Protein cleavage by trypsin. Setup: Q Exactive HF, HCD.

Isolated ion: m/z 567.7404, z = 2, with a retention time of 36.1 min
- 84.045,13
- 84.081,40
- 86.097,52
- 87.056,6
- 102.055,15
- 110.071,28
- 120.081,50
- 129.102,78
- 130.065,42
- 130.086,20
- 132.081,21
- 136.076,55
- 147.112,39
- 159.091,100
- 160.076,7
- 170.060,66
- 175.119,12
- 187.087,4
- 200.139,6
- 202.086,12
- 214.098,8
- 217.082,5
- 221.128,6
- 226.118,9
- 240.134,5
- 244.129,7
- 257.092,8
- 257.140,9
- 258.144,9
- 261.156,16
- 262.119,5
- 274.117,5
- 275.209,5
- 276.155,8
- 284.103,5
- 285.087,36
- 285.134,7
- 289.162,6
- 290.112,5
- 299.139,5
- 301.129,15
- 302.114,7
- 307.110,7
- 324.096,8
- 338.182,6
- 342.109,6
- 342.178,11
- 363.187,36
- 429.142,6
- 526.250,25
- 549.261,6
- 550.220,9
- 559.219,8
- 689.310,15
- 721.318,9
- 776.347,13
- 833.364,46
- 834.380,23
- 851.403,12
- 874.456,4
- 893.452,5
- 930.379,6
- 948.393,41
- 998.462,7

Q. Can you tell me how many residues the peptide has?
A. Its length is 9 residues.

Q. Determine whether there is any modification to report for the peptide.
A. No reportable modification.

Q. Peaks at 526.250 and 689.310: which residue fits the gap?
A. The gap amounts to 163.060; the matching residue is tyrosine (Y) at residue mass 163.063.

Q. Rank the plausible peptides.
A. WDGSYYSEK (99%)

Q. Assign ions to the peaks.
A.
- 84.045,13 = immonium E-H2O
- 84.081,40 = immonium K-NH3
- 86.097,52 = unknown
- 87.056,6 = unknown
- 102.055,15 = immonium E
- 110.071,28 = unknown
- 120.081,50 = unknown
- 129.102,78 = y1-H2O+
- 130.065,42 = unknown
- 130.086,20 = y1-NH3+
- 132.081,21 = unknown
- 136.076,55 = immonium Y
- 147.112,39 = y1+
- 159.091,100 = immonium W
- 160.076,7 = unknown
- 170.060,66 = unknown
- 175.119,12 = unknown
- 187.087,4 = unknown
- 200.139,6 = unknown
- 202.086,12 = unknown
- 214.098,8 = unknown
- 217.082,5 = unknown
- 221.128,6 = unknown
- 226.118,9 = unknown
- 240.134,5 = unknown
- 244.129,7 = unknown
- 257.092,8 = unknown
- 257.140,9 = unknown
- 258.144,9 = y2-H2O+
- 261.156,16 = unknown
- 262.119,5 = unknown
- 274.117,5 = a2+
- 275.209,5 = unknown
- 276.155,8 = y2+
- 284.103,5 = b2-H2O+
- 285.087,36 = unknown
- 285.134,7 = unknown
- 289.162,6 = unknown
- 290.112,5 = unknown
- 299.139,5 = unknown
- 301.129,15 = unknown
- 302.114,7 = b2+
- 307.110,7 = unknown
- 324.096,8 = unknown
- 338.182,6 = unknown
- 342.109,6 = unknown
- 342.178,11 = unknown
- 363.187,36 = y3+
- 429.142,6 = unknown
- 526.250,25 = y4+
- 549.261,6 = unknown
- 550.220,9 = unknown
- 559.219,8 = unknown
- 689.310,15 = y5+
- 721.318,9 = unknown
- 776.347,13 = y6+
- 833.364,46 = y7+
- 834.380,23 = unknown
- 851.403,12 = unknown
- 874.456,4 = unknown
- 893.452,5 = unknown
- 930.379,6 = y8-H2O+
- 948.393,41 = y8+
- 998.462,7 = unknown

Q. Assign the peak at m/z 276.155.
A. It is y2+ at m/z 276.155: the last 2 residues (EK), charge 1+.

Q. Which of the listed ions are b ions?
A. b2.

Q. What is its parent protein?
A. M3 family metallopeptidase (V1I91_01040, A0ABU7IP84, Maribacter cobaltidurans), residues 328 to 336 (not unique: other genes encoding it, 1).

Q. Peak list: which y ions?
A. y1, y2, y3, y4, y5, y6, y7 and y8.